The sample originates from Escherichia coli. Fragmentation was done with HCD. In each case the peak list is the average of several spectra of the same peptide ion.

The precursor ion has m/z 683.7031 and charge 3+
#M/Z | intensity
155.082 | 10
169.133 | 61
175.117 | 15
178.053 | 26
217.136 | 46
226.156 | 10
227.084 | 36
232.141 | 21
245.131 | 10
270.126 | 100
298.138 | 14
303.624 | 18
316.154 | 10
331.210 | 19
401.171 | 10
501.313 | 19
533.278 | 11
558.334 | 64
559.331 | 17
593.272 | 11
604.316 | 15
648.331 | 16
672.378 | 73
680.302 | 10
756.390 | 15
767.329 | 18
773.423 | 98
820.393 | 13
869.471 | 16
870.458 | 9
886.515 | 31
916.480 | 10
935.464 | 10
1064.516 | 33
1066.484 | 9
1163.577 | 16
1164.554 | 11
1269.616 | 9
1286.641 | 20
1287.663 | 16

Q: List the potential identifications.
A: LMDSIAK(+4)GDEVLTNGGLVGR
Est. probability: 0.99
Other contenders: none in contention

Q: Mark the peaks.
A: 175.117 (y1), 217.136 (a2), 232.141 (y2), 245.131 (b2), 298.138 (int. DSI-H2O), 316.154 (int. DSI), 331.210 (y3), 401.171 (int. GDEV), 501.313 (y5), 558.334 (y6), 559.331 (y6 iso1), 672.378 (y7), 756.390 (y8-NH3), 773.423 (y8), 869.471 (y9-NH3), 886.515 (y9), 935.464 (b9), 1064.516 (b10), 1163.577 (b11), 1269.616 (y13-NH3), 1286.641 (y13), 1287.663 (y13 iso1)

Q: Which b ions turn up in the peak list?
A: b2, b9, b10 and b11.

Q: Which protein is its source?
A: Sec translocon accessory complex subunit YajC (yajC, P0ADZ7), residues 52 to 71.

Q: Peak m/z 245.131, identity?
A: m/z: 245.131 | Ion: b2 | Description: the first 2 residues (LM), charge 1+